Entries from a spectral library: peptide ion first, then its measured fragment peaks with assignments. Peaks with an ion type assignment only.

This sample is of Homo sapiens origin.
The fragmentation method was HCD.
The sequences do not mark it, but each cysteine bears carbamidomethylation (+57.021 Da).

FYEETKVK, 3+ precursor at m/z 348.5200
120.082[10000] Imm-F
129.103[3831] y1-H2O
130.087[1080] y1-NH3
136.076[6855] Imm-Y
147.113[969] y1
212.141[165] internal TK-H2O
228.173[258] y2-H2O
230.152[829] internal TK
246.182[1009] y2
259.095[221] internal EE
265.119[2644] internal YE-CO
283.146[1675] a2
293.115[1365] internal YE
329.220[209] internal TKV
358.206[236] y6-H2O(2+)
374.280[391] y3
458.264[226] internal ETKV
475.328[1237] y4
586.360[870] y5-H2O
604.374[1783] y5
715.401[242] y6-H2O
733.414[1366] y6
ID confidence: very strong, 99%

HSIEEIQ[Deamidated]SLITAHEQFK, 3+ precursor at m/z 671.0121
102.055[1147] Imm-E
110.072[5115] Imm-H
120.081[1059] Imm-F
129.103[410] y1-H2O
147.113[1310] y1
173.130[471] internal SI-CO
201.124[436] internal SI
225.099[2762] b2
294.183[1045] y2
338.184[620] b3
344.675[1446] y5(2+)
355.181[555] b6(2+)
372.179[464] internal IEE
380.194[816] y6(2+)
395.169[406] internal HEQ
419.703[1174] b7(2+)
422.242[898] y3
430.718[2226] y7(2+)
454.213[2365] b8-H2O(2+)
459.210[728] internal SIEE
463.218[1676] b8(2+)
467.226[522] b4
487.260[1574] y8(2+)
510.754[1221] b9-H2O(2+)
551.285[1391] y4
578.261[418] b5-H2O
587.318[477] y10(2+)
596.269[3017] b5
617.821[618] b11-H2O(2+)
626.828[458] b11(2+)
665.008[3540] p-H2O(3+)
688.345[3209] y5
691.347[400] b6-H2O
709.353[2697] b6
730.876[443] b13(2+)
759.383[2712] y6
795.396[536] b14(2+)
837.427[692] y14(2+)
838.397[2094] b7
859.425[1035] b15(2+)
860.430[10000] y7
893.968[615] y15(2+)
894.473[1097] y15(2+) 13C
907.421[3944] b8-H2O
925.432[3317] b8
937.486[1561] y16(2+)
955.503[389] y8-H2O
973.514[4650] y8
1020.502[1986] b9-H2O
1038.514[2435] b9
1086.599[749] y9
1151.602[505] b10
1173.631[1813] y10
1302.677[893] y11
ID confidence: very strong, 99%

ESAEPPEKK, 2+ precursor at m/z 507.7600
129.102[715] y1-H2O
130.086[275] y1-NH3
131.081[150] internal SA-CO
147.112[457] y1
159.076[198] internal SA
173.092[194] internal AE-CO
189.087[323] a2
195.112[158] internal PP
199.071[682] b2-H2O
199.107[120] internal EP-CO
201.087[2198] internal AE
209.091[109] internal EP-H2O
217.081[229] b2
227.102[634] internal EP
257.196[271] y2-H2O
270.108[854] b3-H2O
275.207[1138] y2
288.118[410] b3
290.676[327] y5-H2O(2+)
298.139[107] internal AEP
299.681[1015] y5(2+)
306.144[130] internal EPP-H2O
324.154[1083] internal EPP
355.196[1266] y6-H2O(2+)
386.239[220] y3-H2O
399.150[360] b4-H2O
404.249[150] y3
417.161[125] b4
443.235[155] y8(2+)
452.249[1947] internal PPEK
483.291[221] y4-H2O
498.753[896] p-H2O(2+)
501.302[1332] y4
580.344[1592] y5-H2O
598.354[10000] y5
709.385[591] y6-H2O
727.397[269] y6
798.434[631] y7
885.461[130] y8
ID confidence: strong, 90%

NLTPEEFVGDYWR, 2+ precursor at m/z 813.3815
120.081[1760] Imm-F
136.076[389] Imm-Y
175.119[665] y1
181.096[178] internal TP-H2O
199.108[395] internal TP
200.140[2257] a2
211.108[821] b2-NH3
215.138[167] internal LT
227.103[1127] internal PE
228.135[3225] b2
277.118[238] internal EF
312.155[754] b3-NH3
329.183[1655] b3
356.146[947] internal PEE
524.263[1565] y3
602.280[246] internal PEEFV
639.283[313] y4
649.296[1539] y10(2+)
696.308[2161] y5
699.821[753] y11(2+)
795.382[1655] y6
942.444[1600] y7
1071.489[2064] y8
1200.530[897] y9
1297.587[10000] y10
1398.631[965] y11
ID confidence: very strong, 99%